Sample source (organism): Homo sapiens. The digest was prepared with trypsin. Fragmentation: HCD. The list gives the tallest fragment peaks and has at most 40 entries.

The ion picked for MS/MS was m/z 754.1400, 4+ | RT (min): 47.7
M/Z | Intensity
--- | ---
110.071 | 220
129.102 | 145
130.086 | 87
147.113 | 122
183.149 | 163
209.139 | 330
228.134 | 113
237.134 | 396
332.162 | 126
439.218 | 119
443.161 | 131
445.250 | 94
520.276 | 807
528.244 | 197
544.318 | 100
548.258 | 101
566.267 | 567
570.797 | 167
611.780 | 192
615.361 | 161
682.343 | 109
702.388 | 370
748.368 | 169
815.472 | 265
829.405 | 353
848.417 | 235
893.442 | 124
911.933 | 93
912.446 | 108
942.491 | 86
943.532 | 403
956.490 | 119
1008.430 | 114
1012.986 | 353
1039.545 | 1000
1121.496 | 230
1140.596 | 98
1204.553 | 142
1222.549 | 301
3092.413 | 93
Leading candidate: VQNTSLEAIVQNASSDNQGIQLSAVQAAR isolated at M+1
Match confidence: 0.85
Alternative assignments: none
Mods: none
Calculated monoisotopic mass: 3011.5272 Da
Share of listed intensity explained: 17%
Protein: Importin subunit alpha-3 (KPNA4, O00629)
Taxon: Homo sapiens
Order not fixed by the main ion series: V1-Q2, N3-I20, Q26-R29
Ions assigned: 228.13: b2, 445.25: y4, 544.32: y5, 615.36: y6, 702.39: y7, 815.47: y8, 943.53: y9